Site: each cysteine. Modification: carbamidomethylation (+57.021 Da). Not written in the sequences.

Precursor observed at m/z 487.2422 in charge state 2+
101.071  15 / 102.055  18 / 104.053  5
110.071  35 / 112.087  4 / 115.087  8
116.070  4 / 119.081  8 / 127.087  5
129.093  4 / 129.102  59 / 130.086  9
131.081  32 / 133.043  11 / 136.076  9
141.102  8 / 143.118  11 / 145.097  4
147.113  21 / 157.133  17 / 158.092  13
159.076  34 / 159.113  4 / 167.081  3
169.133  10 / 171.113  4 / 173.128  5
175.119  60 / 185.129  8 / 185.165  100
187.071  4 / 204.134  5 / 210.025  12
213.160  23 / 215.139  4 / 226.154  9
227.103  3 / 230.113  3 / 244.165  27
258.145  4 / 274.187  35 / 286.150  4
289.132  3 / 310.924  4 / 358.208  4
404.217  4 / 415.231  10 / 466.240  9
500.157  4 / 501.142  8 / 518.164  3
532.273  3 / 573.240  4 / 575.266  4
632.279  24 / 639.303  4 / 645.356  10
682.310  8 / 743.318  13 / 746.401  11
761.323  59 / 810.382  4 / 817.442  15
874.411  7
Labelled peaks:
  147.113 y1 +K
  244.165 y2 +P
  358.208 y3 +N
  415.231 y4 +G
  575.266 y5 +C
  632.279 y6 +G
  761.323 y7 +Q(deam)
  874.411 y8 +I
  213.160 b2 +VI
  129.102 y1-H2O
  130.086 y1-NH3
  226.154 y2-H2O
  185.165 a2
  133.043 Imm-C(cam)
Ranking:
1. VIQ(deam)GCGNPK, probability 99%
Error: -0.0 ppm; Bonds covered: 8 of 8; Protein's organism: Homo sapiens; Precursor neutral mass: 972.470 Da; Residues whose order the peaks leave open: none

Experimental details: The sample comes from Homo sapiens. The digestion used trypsin. The peptide ions were fragmented by HCD.